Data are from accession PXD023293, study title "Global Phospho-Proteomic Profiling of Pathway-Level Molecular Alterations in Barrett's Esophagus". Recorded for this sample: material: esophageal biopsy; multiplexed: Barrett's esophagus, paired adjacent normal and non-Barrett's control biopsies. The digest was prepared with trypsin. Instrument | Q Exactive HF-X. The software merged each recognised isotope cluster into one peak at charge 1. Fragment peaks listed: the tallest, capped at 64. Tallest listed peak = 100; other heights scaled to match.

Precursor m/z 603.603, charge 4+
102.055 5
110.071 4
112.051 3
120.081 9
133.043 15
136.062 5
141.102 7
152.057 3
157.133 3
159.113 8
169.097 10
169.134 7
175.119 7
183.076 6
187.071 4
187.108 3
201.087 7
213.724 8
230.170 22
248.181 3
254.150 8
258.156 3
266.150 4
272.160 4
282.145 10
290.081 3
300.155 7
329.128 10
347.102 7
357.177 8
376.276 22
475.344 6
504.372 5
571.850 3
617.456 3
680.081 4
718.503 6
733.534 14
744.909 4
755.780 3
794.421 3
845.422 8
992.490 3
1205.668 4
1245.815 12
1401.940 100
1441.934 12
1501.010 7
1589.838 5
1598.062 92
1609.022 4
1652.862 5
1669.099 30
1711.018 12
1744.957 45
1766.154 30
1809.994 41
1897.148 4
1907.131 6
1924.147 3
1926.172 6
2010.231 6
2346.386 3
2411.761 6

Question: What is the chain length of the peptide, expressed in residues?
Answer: A total of 16 residues.

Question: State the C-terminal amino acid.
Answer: That is lysine (K).

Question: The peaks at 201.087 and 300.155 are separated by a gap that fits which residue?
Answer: The two peaks differ by 99.068; this matches valine (V), residue mass 99.068.

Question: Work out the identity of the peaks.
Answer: 102.055 = immonium E, 133.043 = immonium C(cam), 141.102 = internal PA-CO, 159.113 = internal SV-CO, 169.097 = internal PA, 183.076 = b2-H2O, 187.071 = internal GE, 187.108 = internal SV, 201.087 = b2, 230.170 = whole tag, 266.150 = internal PAP, 272.160 = a3, 282.145 = b3-H2O, 290.081 = internal EC[Carbamidomethyl], 300.155 = b3, 329.128 = internal C[Carbamidomethyl]PA, 347.102 = internal GEC[Carbamidomethyl], 357.177 = b4, 376.276 = y1, 733.534 = y2, 1401.940 = y6, 1501.010 = y7, 1598.062 = y8, 1669.099 = y9, 1766.154 = y10, 1926.172 = y11

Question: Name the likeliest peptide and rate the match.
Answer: {"[Acetyl]-ASVGEC[Carbamidomethyl]PAPVPVK[TMT6plex]DK[TMT6plex]K[TMT6plex]": 0.99}

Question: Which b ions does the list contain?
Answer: b2, b3 and b4.

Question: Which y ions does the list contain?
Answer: y1, y2, y6, y7, y8, y9, y10 and y11.

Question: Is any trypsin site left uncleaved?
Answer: Number missed: 2, directly after K13 and K15.

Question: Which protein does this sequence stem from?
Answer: ATP synthase F(0) complex subunit f, mitochondrial (ATP5MF, P56134), residues 2 to 17.